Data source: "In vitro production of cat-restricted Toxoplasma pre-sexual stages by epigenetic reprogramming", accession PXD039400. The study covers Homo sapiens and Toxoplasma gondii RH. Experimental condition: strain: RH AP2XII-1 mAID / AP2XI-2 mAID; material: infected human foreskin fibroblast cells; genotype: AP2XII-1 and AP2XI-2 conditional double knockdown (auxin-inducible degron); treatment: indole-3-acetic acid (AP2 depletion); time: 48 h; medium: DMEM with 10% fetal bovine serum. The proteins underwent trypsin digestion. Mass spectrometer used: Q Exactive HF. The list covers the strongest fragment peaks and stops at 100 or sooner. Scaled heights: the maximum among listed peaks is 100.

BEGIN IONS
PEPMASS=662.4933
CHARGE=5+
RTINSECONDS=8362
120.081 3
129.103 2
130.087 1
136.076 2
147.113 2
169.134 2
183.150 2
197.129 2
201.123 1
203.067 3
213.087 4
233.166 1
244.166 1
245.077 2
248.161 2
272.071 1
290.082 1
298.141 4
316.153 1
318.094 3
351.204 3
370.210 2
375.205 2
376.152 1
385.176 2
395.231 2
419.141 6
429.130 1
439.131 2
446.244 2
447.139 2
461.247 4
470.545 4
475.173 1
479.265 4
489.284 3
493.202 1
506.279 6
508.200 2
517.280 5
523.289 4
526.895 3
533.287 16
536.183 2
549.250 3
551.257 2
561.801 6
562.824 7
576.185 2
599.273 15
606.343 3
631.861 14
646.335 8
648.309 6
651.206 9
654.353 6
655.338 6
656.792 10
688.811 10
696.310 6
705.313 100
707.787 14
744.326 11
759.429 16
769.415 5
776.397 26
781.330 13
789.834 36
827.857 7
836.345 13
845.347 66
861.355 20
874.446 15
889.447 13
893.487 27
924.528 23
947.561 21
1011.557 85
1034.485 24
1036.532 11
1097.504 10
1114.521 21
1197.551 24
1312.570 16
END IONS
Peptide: SDDEETDEKHLDFQPLPDYC(cam)DVHQFTK
Certainty: 99%
Modifications: carbamidomethylation on C20 | Share of listed intensity explained: 44% | Cleavages seen: 16 of 26 | Protein: DnaJ domain-containing protein (BN1205_023720, B6KJQ3) | Location: 766-792 | Protein's organism: Toxoplasma gondii | Residues whose order the peaks leave open: S1-D2, T6-D12, P15-L16, D21-H23
Peak labels:
m/z 705.313: y11++
m/z 845.347: b14++
m/z 1197.551: y9+
m/z 1034.485: y8+
m/z 1312.570: y10+
m/z 874.446: y7+
m/z 599.273: y9++
m/z 707.787: b12++
m/z 836.345: b14-H2O++
m/z 781.330: b13++
m/z 656.792: y10++
m/z 651.206: PDYC(cam)D internal
m/z 696.310: y11-H2O++
m/z 419.141: a4+
m/z 523.289: y4+
m/z 213.087: PD internal
m/z 470.545: y11+++
m/z 203.067: b2+
m/z 120.081: immonium F
m/z 318.094: b3+
m/z 576.185: b5+
m/z 136.076: immonium Y
m/z 395.231: y3+
m/z 447.139: b4+
m/z 147.113: y1+
m/z 129.103: y1-H2O+
m/z 248.161: y2+
m/z 536.183: PDYC(cam) internal
m/z 439.131: DYC(cam) internal
m/z 245.077: DE internal
m/z 376.152: PDY internal
m/z 429.130: b4-H2O+
m/z 130.087: y1-NH3+